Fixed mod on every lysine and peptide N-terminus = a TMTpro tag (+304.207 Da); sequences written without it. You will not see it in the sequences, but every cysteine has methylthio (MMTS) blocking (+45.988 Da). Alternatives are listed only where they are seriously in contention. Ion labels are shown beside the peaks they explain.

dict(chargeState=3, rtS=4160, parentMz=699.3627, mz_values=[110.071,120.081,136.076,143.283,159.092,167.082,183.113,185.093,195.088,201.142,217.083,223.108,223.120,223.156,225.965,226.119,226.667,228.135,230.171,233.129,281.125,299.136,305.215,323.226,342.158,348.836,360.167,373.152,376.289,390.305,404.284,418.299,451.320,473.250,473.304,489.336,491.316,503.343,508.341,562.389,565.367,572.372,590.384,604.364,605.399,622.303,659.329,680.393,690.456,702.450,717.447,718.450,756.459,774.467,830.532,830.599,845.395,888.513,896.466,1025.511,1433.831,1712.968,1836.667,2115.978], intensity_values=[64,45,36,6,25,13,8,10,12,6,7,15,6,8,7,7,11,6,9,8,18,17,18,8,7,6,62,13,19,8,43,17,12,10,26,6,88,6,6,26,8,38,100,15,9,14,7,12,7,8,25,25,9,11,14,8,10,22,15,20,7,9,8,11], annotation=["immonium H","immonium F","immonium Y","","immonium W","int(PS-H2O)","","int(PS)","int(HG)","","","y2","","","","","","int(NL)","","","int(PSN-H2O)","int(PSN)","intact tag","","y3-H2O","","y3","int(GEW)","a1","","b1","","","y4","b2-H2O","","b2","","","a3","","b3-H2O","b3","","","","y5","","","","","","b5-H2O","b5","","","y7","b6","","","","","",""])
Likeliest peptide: VSVPSNLSYGEWLHGF
Match probability: 0.99
PTMs: only the fixed ones | Chemical formula: C92[13C]7H143N21[15N]2O27 | Calculated monoisotopic mass: 2095.0699 Da | Precursor error: -1.7 ppm | Cleavages seen: 10 of 15 | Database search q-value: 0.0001 | Protein: Kinectin (KTN1, Q86UP2) | Neutral mass: 2095.066 Da | Cleavage: one end was not made by the enzyme

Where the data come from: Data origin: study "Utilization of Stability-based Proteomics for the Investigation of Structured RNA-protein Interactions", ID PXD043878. Organism: Homo sapiens. The sample: strain: LNCaP; material: nuclear lysate. Enzymatic digestion was performed using trypsin. Instrument used: Orbitrap Exploris 480. Fragmentation used: HCD.